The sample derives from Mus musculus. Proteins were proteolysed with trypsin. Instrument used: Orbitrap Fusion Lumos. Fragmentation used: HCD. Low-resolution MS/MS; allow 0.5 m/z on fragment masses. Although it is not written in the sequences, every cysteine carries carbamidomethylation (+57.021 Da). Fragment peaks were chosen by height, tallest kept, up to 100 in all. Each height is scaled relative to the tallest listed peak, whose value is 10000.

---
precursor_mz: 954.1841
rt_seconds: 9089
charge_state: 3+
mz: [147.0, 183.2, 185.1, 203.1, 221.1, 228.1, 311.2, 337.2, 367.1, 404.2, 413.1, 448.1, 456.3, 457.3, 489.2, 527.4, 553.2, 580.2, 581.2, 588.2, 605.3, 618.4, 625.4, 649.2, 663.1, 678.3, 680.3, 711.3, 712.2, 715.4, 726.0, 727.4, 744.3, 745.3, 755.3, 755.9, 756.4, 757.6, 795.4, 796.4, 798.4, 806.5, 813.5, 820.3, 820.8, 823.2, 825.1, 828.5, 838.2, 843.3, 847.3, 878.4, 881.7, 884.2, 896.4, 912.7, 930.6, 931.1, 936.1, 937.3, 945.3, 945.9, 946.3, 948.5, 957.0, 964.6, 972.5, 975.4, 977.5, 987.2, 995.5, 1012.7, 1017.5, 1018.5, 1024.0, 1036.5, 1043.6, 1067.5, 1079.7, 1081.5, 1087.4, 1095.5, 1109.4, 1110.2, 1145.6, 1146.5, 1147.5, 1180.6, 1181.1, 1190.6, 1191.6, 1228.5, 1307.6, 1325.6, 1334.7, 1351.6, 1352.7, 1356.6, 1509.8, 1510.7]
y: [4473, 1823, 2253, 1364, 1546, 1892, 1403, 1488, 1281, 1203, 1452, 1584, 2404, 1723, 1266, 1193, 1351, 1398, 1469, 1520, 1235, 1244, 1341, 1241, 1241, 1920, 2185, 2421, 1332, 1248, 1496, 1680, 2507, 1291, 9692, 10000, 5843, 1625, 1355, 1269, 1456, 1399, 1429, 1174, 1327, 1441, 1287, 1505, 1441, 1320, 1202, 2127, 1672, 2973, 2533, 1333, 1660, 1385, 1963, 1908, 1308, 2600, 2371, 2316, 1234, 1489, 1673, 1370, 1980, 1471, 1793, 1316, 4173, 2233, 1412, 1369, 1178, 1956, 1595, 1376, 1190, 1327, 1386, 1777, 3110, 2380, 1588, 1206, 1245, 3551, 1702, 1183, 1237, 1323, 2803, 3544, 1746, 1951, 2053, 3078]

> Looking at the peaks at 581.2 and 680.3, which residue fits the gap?
Delta = 99.1; match: valine (V) (residue mass 99.1).

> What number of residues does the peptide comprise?
Length: 28 residues.

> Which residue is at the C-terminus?
K (lysine).

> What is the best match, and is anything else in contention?
GPALELVDTVLNEPGPIQSSVNSSPVLK
Chance of being right: 99%

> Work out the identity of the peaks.
147.0 y1; 456.3 y4; 744.3 y7; 843.3 y8; 930.6 y9; 1017.5 y10; 1145.6 y11; 678.3 y13++; 1509.8 y15; 755.9 y15++; 581.2 b6; 680.3 b7; 795.4 b8; 896.4 b9; 995.5 b10; 1351.6 b13; 727.4 y7-NH3; 878.4 b9-H2O; 977.5 b10-H2O; 957.0 b19-H2O++; 553.2 a6; 745.3 y7 isotope; 1018.5 y10 isotope; 1146.5 y11 isotope; 1352.7 b13 isotope